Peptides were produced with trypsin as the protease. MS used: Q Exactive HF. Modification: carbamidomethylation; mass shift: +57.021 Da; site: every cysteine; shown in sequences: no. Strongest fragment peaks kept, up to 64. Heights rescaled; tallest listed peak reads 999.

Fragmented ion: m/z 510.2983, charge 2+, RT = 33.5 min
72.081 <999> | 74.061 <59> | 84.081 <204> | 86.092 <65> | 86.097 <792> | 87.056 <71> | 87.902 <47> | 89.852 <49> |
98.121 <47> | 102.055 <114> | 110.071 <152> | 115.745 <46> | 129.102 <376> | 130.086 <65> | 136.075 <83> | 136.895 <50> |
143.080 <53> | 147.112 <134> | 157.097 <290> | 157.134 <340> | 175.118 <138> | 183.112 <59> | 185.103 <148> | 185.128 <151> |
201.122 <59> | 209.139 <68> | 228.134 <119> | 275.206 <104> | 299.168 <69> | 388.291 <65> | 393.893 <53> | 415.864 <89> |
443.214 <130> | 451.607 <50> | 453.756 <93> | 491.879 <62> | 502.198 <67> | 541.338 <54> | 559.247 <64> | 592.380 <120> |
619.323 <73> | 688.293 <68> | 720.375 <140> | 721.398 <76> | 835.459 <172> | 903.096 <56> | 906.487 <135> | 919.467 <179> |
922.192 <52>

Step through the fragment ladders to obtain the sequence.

A neutral mass of 1018.582 Da follows from the precursor at m/z 510.2983 with charge 2+.

y series, C-terminal residue first, counted from water plus a proton (19.018):
y1 147.112: +128.094 = K
y2 275.206: +128.094 = K
y3 388.291: +113.085 = L/I
y5 592.380: +204.089 = a gap that may be F + G (this step gives no order)
y7 835.459: +243.079 = a gap that may be D + Q, or E + N (this step gives no order)
y8 906.487: +71.028 = A
Going from the last y ion to the whole peptide (MH+): 113.10 = L/I

b ladder, starting at 1.007 for a proton, read from the N-terminus:
b2 185.128: +184.121 = a gap that may be A + L/I (this step gives no order)
b3 299.168: +114.040 = N

Joining the ladders at b 299.168 and y 592.380: 129.05 = E

That gives LANE[204.089]LKK; these steps do not settle the rest. Any L could be I.

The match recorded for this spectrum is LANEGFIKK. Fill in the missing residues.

204.089 = GF (calculated 204.090)
The peptide's calculated mass is 1018.581 Da.

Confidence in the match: 0.99
Interpreted peaks:
147.11	y1 +K
275.21	y2 +K
388.29	y3 +I
592.38	y5 +GF
835.46	y7 +NE
906.49	y8 +A
453.76	y8++
185.13	b2 +LA
299.17	b3 +N
129.10	y1-H2O
130.09	y1-NH3
157.13	a2
84.08	immonium K-NH3
86.10	immonium L/I
87.06	immonium N
102.06	immonium E
Probable co-eluting peptide: VGAATETELK/2 at m/z 509.77, with b2 157.10, b3 228.13, y5 619.32, y6 720.38, y9 919.47